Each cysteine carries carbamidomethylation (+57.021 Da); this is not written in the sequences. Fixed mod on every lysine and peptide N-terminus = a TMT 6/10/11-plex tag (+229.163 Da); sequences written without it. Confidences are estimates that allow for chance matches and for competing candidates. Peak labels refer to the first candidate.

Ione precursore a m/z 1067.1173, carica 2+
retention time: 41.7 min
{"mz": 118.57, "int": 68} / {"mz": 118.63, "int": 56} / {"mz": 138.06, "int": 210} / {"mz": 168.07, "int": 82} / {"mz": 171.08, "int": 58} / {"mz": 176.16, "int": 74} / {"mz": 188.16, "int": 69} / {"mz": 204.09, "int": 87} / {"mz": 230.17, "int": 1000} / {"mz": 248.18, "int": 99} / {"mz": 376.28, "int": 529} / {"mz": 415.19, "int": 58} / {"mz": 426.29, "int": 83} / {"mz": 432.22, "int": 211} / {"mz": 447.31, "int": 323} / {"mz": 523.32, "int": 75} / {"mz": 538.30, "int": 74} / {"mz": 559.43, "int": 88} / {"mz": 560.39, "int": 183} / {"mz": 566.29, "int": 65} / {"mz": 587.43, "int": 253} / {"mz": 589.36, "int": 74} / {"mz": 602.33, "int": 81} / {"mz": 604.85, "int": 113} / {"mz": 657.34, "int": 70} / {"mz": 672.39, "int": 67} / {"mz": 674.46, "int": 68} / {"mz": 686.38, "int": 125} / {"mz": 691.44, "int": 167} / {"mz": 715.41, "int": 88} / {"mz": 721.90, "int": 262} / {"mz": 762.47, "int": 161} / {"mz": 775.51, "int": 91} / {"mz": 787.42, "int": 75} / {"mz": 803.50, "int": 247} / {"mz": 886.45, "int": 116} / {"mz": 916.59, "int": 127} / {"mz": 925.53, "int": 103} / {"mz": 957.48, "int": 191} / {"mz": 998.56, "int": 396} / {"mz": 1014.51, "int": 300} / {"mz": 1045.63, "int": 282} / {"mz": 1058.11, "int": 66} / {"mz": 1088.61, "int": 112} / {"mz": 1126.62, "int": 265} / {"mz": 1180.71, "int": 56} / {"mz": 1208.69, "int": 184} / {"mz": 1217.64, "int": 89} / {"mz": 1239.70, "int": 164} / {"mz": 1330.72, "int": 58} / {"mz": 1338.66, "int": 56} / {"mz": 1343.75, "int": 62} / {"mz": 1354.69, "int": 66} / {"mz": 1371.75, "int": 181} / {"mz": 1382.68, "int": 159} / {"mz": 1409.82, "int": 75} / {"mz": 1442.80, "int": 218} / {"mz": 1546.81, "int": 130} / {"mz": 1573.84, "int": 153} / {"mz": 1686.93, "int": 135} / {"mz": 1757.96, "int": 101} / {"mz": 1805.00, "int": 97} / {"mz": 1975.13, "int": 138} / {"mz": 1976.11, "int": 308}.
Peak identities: intact tag 230.17, y1 376.28, y2 447.31, a1 559.43, y3 560.39, b1 587.43, b6++ 604.85, b2 674.46, b7++ 686.38, y4 691.44, b8++ 721.90, y5 762.47, a3 775.51, b9++ 787.42, b3 803.50, b4 916.59, y6 925.53, b5 1045.63, prec-H2O++ 1058.11, y7 1088.61, b6 1208.69, y8 1217.64, y9 1330.72, b7 1371.75, b8 1442.80, y11 1546.81, b9 1573.84, b10 1686.93, b11 1757.96
Call: KSEIEYYAMLAK
Probability: 0.99
Alternative assignments: none close
Mods: only the fixed ones | Formula: C90[13C]12H164N17[15N]3O26S | Share of listed intensity explained: 57% | Backbone bonds with an ion: 11 of 11 | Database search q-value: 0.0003 | Source protein: Large ribosomal subunit protein eL30 (RPL30, P62888) | Residues: 57-68 | Observed mass: 2132.220 Da

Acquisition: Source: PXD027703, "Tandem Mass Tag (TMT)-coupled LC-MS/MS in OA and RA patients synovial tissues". The sample was prepared from Homo sapiens. Conditions of this sample: run type: fraction series; material: synovial tissue; mixed groups: rheumatoid arthritis pools and osteoarthritis pools; extract: high pH reversed-phase peptide fraction. The sample was digested using trypsin. Instrument: Q Exactive (fragmentation by HCD).